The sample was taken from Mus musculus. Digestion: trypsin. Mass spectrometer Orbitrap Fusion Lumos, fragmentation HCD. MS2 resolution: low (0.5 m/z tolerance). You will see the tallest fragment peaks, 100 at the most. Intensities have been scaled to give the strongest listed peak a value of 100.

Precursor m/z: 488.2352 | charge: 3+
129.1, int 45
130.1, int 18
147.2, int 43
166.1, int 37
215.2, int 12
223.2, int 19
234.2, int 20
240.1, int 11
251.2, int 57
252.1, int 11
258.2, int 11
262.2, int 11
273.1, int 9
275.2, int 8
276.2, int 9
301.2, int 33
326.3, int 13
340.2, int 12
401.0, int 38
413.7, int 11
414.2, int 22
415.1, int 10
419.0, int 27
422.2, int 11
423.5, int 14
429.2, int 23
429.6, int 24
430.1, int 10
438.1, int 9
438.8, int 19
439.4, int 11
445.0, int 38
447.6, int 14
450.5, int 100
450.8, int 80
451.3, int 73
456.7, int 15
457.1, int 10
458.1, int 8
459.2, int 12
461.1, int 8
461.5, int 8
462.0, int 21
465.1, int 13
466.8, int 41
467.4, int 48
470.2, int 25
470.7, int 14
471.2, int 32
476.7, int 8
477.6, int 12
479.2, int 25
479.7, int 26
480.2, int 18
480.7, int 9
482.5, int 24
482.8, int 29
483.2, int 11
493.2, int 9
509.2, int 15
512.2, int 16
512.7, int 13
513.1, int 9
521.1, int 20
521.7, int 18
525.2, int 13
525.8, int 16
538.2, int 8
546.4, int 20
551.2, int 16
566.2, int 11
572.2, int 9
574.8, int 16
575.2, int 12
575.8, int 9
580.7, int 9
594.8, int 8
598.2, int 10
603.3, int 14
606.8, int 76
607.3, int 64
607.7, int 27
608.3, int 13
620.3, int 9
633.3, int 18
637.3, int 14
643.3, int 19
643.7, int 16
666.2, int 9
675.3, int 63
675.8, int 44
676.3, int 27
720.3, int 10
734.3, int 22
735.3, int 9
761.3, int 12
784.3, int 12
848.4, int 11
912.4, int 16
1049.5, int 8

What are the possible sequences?
IHYHQM[Oxidation]QSFQK [very strong]

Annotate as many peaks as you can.
y1-H2O = 129.1, y1 = 147.2, a2 = 223.2, b2 = 251.2, y2 = 275.2, b4 2+ or b6 3+ = 276.2, b5 2+ = 340.2, b6 2+ = 413.7, b3 = 414.2, y3 = 422.2, y10 3+ = 450.5, y7 2+ = 456.7, precursor-H2O 3+ = 482.5, y4 = 509.2, b8 2+ = 521.1, y8 2+ = 525.2, b4 = 551.2, b9 2+ = 594.8, y9 2+ = 606.8, y5 = 637.3, y10 2+ = 675.3, y6 = 784.3, y7 = 912.4, y8 = 1049.5

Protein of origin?
Cholesterol side-chain cleavage enzyme, mitochondrial (Cyp11a1, Q9QZ82), residues 71 to 81.

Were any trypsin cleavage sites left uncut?
The peptide contains none.

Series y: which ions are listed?
y1, y2, y3, y4, y5, y6, y7, y8, y9 and y10.

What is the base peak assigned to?
The ion at m/z 450.5 is y10 3+, corresponding to the last 10 residues (HYHQMQSFQK), charge 3+.